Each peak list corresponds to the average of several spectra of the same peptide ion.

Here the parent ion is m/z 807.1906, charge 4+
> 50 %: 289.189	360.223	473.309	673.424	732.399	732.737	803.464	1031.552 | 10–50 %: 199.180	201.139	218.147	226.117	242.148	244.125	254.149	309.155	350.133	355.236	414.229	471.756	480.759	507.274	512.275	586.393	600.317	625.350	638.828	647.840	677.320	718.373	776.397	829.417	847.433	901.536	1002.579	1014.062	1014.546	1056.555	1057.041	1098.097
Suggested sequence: AIGIDKFGASAPAGTIYKEYGITVESIIAAAK - 90%
Share of listed intensity explained: 68%; Bond coverage: 14 of 31; Source protein: Transketolase, chloroplastic (Q7SIC9); Residues: 642-673; Organism: Zea mays; Stretches of unproven order: A1-I2, D5-S10, P12-A13, G14-I22, V24-E25, A31-K32
Peak annotations: 218.147 = y2, 226.117 = internal-PAG, 242.148 = b3, 244.125 = internal-DK, 289.189 = y3, 350.133 = internal-EYG, 355.236 = b4, 360.223 = y4, 414.229 = internal-GIDK, 471.756 = b10-H2O++, 473.309 = y5, 480.759 = b10++, 507.274 = b11-H2O++, 586.393 = y6, 600.317 = b13++, 673.424 = y7, 732.399 = y21+++, 732.737 = y21+++ iso1, 901.536 = y9, 1002.579 = y10, 1014.062 = y19++, 1014.546 = y30+++, 1031.552 = b11, 1098.097 = y21++

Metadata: Species of origin: Zea mays. For these spectra the fragmentation method was CID.